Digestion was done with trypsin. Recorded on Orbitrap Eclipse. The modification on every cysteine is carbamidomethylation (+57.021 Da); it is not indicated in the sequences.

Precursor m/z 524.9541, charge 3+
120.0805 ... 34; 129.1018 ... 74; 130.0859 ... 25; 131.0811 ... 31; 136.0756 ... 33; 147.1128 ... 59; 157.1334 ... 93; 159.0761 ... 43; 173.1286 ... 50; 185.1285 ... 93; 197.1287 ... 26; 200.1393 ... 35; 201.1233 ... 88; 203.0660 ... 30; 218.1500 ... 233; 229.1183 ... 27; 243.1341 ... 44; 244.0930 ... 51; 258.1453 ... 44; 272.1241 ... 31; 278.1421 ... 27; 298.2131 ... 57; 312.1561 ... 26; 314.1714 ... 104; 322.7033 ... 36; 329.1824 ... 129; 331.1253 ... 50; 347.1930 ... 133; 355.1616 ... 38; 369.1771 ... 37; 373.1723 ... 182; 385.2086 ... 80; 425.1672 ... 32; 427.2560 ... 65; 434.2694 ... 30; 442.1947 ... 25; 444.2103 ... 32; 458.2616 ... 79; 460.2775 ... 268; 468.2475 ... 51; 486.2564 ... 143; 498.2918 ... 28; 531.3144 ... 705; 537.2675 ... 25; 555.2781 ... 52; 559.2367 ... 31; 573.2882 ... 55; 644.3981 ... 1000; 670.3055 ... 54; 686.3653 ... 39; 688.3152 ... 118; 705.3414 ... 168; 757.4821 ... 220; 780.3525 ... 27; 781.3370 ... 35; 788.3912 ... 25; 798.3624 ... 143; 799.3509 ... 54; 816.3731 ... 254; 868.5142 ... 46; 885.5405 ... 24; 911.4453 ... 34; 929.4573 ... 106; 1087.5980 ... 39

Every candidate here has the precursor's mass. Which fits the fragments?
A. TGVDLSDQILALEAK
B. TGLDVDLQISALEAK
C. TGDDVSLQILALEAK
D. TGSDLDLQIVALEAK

A, sequence TGVDLSDQILALEAK.

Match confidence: 99%
Peak annotations: 129.1018 -> y(1)-H2O, 130.0859 -> y(1)-NH3, 131.0811 -> a(2), 147.1128 -> y(1), 157.1334 -> internal LA-CO, 159.0761 -> b(2), 185.1285 -> internal LA, 200.1393 -> y(2)-H2O, 201.1233 -> y(2)-NH3, 203.0660 -> internal SD, 218.1500 -> y(2), 229.1183 -> internal DL, 243.1341 -> internal LE, 244.0930 -> internal DQ, 258.1453 -> b(3), 272.1241 -> internal GVD, 298.2131 -> internal ILA, 314.1714 -> internal ALE, 322.7033 -> y(6)(2+), 329.1824 -> y(3)-H2O, 331.1253 -> internal SDQ, 347.1930 -> y(3), 355.1616 -> b(4)-H2O, 373.1723 -> b(4), 385.2086 -> internal GVDL, 427.2560 -> internal LALE, 434.2694 -> y(8)-H2O(2+), 444.2103 -> internal LSDQ, 458.2616 -> a(5), 460.2775 -> y(4), 468.2475 -> b(5)-H2O, 486.2564 -> b(5), 531.3144 -> y(5), 555.2781 -> b(6)-H2O, 573.2882 -> b(6), 644.3981 -> y(6), 670.3055 -> b(7)-H2O, 688.3152 -> b(7), 757.4821 -> y(7), 798.3624 -> b(8)-H2O, 799.3509 -> b(8)-NH3, 816.3731 -> b(8), 868.5142 -> y(8)-NH3, 885.5405 -> y(8), 911.4453 -> b(9)-H2O, 929.4573 -> b(9), 1087.5980 -> y(10)